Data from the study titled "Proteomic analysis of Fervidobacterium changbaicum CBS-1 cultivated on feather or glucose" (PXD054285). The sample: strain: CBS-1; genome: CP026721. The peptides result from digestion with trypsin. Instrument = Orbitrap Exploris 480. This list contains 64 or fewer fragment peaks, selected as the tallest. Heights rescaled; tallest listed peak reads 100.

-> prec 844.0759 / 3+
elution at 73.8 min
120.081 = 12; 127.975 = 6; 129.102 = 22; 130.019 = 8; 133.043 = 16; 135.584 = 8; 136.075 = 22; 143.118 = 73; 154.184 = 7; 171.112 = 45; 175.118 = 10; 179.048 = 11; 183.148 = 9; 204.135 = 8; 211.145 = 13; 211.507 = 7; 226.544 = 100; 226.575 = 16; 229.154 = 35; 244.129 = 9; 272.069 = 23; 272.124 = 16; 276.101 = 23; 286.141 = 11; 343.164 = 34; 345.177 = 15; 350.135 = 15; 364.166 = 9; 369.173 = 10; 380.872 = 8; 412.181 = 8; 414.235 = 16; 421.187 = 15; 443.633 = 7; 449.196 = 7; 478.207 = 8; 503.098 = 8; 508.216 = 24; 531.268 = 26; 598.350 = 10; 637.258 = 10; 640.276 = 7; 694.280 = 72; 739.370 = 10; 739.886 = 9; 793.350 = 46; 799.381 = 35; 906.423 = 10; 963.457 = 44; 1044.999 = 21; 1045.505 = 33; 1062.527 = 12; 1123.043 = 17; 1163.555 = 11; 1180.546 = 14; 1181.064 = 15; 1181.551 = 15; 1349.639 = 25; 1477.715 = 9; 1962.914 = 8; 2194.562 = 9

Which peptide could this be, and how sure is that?
1. AVDGVSFDVYKGETVGLVGESGC[+57.0215]GK (99%)

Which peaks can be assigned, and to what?
y2 204.135, y3 364.166, y4 421.187, y5 508.216, y6 637.258, y7 694.280, y8 793.350, y9 906.423, y10 963.457, y11 1062.527, y12 1163.555, y14 1349.639, y15 1477.715, y15^2 739.370, y20^2 1044.999, y22^2 1123.043, y23^2 1180.546, b2 171.112, b3 286.141, b4 343.164, y1-H2O 129.102, y11-NH3 1045.505, a2 143.118, internal-GVS 244.129, internal-VDG 272.124, internal-SFD 350.135, imm. F 120.081, imm. C(cam) 133.043, imm. Y 136.075

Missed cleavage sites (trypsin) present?
Yes, 1: after K11.

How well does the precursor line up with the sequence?
The calculated value is m/z 844.0758, and the resulting error is +0.1 ppm.

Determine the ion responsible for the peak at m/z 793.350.
m/z 793.350 represents y8, namely the last 8 residues (VGESGCGK), charge 1+.

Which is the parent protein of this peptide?
Peptide ABC transporter ATP-binding protein (CBS1_10015, A0ABX5QU85), residues 48 to 72.